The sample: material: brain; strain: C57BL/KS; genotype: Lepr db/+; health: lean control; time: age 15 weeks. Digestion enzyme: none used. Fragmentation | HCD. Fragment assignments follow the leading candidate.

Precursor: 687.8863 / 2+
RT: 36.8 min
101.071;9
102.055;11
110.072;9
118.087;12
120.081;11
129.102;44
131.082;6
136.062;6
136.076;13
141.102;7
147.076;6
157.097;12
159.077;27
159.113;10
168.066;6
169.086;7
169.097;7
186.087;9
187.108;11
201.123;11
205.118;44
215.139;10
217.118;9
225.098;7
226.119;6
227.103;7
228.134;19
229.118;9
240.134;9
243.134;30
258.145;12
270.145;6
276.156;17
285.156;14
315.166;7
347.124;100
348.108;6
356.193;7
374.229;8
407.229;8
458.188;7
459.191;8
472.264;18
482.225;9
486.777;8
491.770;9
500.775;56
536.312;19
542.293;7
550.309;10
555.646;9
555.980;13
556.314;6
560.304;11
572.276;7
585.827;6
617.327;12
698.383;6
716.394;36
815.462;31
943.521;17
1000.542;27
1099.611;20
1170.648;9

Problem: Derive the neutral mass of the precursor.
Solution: 1373.758 Da, which is the difference m/z − 1.00728 multiplied by 2.

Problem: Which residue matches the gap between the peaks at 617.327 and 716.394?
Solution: The gap amounts to 99.067; the matching residue is valine (V) at residue mass 99.068.

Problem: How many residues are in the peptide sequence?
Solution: It has 15 residues.

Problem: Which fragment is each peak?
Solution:
118.087  y1 +V
205.118  y2 +S
276.156  y3 +A
157.097  b2 +VG
560.304  b6
617.327  b7 +G
716.394  b8 +V
815.462  b9 +V
943.521  b10 +Q
472.264  b10++
1000.542  b11 +G
500.775  b11++
1099.611  b12 +V
550.309  b12++
1170.648  b13 +A
585.827  b13++
187.108  y2-H2O
258.145  y3-H2O
226.119  b3-H2O
542.293  b6-H2O
698.383  b8-H2O
491.770  b11-H2O++
129.102  a2
131.082  int AS-CO
159.077  int AS
186.087  int QG
228.134  int VQ
285.156  int VQG
315.166  int GVAS
356.193  int QGVA
101.071  Q immonium

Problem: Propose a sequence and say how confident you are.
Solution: VGSKTSGVVQGVASV
Reliability: 0.99